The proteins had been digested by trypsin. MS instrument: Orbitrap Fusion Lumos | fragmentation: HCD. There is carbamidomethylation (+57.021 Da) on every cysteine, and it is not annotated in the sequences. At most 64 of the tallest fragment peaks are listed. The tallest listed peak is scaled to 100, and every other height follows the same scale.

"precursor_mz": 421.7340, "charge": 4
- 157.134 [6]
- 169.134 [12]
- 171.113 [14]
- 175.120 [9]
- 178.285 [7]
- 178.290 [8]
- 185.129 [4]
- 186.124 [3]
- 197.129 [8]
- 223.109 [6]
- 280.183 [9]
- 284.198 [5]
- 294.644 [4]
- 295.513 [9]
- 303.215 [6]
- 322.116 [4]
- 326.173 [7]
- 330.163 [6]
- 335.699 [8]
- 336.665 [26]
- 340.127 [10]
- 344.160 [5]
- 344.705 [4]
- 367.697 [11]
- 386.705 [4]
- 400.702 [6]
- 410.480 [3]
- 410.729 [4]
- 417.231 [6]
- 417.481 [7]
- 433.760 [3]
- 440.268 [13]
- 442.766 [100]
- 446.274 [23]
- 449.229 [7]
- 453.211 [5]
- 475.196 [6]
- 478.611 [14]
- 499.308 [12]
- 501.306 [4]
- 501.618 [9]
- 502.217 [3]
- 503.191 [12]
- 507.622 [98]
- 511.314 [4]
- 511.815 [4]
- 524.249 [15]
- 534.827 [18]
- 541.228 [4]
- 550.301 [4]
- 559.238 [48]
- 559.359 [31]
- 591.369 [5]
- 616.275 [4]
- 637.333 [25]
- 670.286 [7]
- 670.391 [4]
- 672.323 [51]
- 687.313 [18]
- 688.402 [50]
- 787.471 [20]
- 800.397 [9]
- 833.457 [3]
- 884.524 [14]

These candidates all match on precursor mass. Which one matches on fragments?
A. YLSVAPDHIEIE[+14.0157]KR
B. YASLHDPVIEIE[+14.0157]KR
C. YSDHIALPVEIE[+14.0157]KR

The answer is C.

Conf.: strong, 90%
Ions assigned:
442.766 → y7^2
507.622 → y13^3
688.402 → y5
559.359 → y4
446.274 → y3
787.471 → y6
534.827 → y9^2
687.313 → b6
478.611 → y12^3
884.524 → y7
440.268 → y11^3
499.308 → y8^2
169.134 → int. PV-28
503.191 → b4
340.127 → int. SDH
800.397 → b7
295.513 → y7^3
280.183 → y4^2
175.120 → y1
335.699 → y5-18^2
197.129 → int. PV
449.229 → b8^2
326.173 → int. PVE
417.481 → p-17^4
223.109 → a2
157.134 → int. IA-28
303.215 → y2
475.196 → a4
417.231 → p-18^4
400.702 → b7^2
453.211 → int. SDHI
344.160 → b6^2
591.369 → y10^2
185.129 → int. IA
616.275 → b5
670.391 → y5-18
322.116 → int. SDH-18
344.705 → y5^2
433.760 → y7-18^2